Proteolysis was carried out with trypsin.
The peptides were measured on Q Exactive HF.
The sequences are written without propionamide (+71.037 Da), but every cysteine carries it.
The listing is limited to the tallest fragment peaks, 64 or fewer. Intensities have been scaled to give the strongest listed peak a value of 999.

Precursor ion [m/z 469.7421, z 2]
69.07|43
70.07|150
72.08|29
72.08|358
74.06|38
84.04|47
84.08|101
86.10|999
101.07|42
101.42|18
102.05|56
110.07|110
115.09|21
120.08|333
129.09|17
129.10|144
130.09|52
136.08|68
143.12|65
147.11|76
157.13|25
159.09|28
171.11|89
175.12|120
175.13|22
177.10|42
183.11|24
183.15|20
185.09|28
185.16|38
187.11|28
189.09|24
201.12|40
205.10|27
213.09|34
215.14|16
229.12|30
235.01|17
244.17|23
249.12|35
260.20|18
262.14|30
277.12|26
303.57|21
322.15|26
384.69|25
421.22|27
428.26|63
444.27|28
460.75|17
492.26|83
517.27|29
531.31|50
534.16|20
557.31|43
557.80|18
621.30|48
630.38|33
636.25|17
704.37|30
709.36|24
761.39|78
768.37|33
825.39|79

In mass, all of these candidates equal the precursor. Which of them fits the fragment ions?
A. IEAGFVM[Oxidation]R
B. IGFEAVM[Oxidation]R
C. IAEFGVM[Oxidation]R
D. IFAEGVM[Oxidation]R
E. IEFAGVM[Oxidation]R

B = IGFEAVM[Oxidation]R.

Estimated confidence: secure
Fragment assignments: 86.10: immonium L/I, 72.08: immonium V, 120.08: immonium F, 175.12: y1, 171.11: b2, 492.26: y4, 825.39: y7, 761.39: y7-64, 143.12: a2, 428.26: y4-64, 102.05: immonium E, 621.30: y5, 84.04: immonium E-18, 557.31: y5-64, 177.10: GF-28 internal, 249.12: FE-28 internal, 768.37: y6, 704.37: y6-64, 421.22: y3, 205.10: GF internal, 322.15: y2, 277.12: FE internal, 384.69: y6^2+